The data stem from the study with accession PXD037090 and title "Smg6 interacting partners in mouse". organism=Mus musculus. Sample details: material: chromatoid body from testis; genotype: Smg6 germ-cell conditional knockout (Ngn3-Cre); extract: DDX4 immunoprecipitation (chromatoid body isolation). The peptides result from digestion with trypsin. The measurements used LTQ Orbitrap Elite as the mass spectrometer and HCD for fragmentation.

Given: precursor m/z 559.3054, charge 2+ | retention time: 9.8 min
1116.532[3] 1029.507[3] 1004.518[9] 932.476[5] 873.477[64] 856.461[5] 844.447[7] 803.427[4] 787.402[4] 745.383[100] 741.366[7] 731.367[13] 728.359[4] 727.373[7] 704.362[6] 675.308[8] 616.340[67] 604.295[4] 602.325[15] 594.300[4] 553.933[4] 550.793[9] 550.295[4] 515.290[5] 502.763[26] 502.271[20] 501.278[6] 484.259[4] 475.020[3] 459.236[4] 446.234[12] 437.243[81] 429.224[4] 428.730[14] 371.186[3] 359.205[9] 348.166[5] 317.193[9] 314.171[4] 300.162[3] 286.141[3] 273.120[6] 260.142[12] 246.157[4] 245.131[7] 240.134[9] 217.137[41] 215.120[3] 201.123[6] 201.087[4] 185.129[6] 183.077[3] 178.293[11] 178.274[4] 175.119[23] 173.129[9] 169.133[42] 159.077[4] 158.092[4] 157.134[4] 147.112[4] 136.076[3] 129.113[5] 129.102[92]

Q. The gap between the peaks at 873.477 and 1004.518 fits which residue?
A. Observed difference: 131.041. Matching residue: methionine (M). Residue mass: 131.040.

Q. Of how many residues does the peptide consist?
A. Peptide length = 10 residues.

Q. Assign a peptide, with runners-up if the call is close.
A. LMKEGLEAAR
ID confidence: very high
Also possible: none

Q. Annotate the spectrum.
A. 129.113 imm(R) | 158.092 y1-17 | 175.119 y1 | 183.077 int. EA-18 | 201.087 int. EA | 217.137 a2 | 245.131 b2 | 246.157 y2 | 260.142 int. MK | 314.171 int. LEA | 317.193 y3 | 428.730 y8-17(2+) | 437.243 y8(2+) | 446.234 y4 | 484.259 b4-18 | 502.271 b4 | 502.763 y9(2+) | 550.295 precursor-18(2+) | 550.793 precursor-17(2+) | 616.340 y6 | 727.373 y7-18 | 728.359 y7-17 | 745.383 y7 | 873.477 y8 | 1004.518 y9

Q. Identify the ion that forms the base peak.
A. The identity of the m/z 745.383 peak is y7: the last 7 residues (EGLEAAR), charge 1+.